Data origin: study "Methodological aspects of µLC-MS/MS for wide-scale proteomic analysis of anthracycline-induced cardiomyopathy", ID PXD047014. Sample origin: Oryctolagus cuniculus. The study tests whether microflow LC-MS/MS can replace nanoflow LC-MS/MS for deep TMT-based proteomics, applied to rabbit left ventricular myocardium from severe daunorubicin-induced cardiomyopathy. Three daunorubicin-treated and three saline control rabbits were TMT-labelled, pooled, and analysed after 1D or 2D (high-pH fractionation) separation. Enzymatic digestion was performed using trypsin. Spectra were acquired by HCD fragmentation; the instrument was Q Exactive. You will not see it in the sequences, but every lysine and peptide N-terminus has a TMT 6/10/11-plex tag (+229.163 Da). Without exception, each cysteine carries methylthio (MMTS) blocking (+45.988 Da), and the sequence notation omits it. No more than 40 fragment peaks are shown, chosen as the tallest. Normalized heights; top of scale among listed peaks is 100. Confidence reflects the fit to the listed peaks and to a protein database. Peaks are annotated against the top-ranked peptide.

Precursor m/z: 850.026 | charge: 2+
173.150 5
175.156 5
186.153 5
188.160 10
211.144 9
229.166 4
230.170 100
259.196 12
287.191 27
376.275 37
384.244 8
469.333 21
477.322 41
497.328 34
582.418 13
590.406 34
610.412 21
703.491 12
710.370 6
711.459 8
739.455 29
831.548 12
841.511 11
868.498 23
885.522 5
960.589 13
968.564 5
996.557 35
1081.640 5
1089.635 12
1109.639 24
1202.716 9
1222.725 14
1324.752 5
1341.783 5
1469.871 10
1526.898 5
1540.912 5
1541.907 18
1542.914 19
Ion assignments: 230.170 whole tag; 477.322 y2; 376.275 y1; 996.557 b7; 590.406 y3; 497.328 b3; 739.455 b5; 287.191 b1; 1109.639 b8; 868.498 b6; 469.333 a3; 610.412 b4; 1222.725 b9; 582.418 a4; 960.589 y6; 703.491 y4; 259.196 a1; 1089.635 y7; 831.548 y5; 841.511 parent-NH3++; 211.144 internal-PL; 1202.716 y8; 384.244 b2; 711.459 a5; 710.370 internal-PLLEEQ; 1081.640 a8; 968.564 a7
Proposed sequence: GPLLEEQILTK - firm, 99%
Modified residues: only the fixed ones
Explained intensity: 85%
Backbone bonds with an ion: 10 of 10
Taxon: Oryctolagus cuniculus
Residues whose order the peaks leave open: none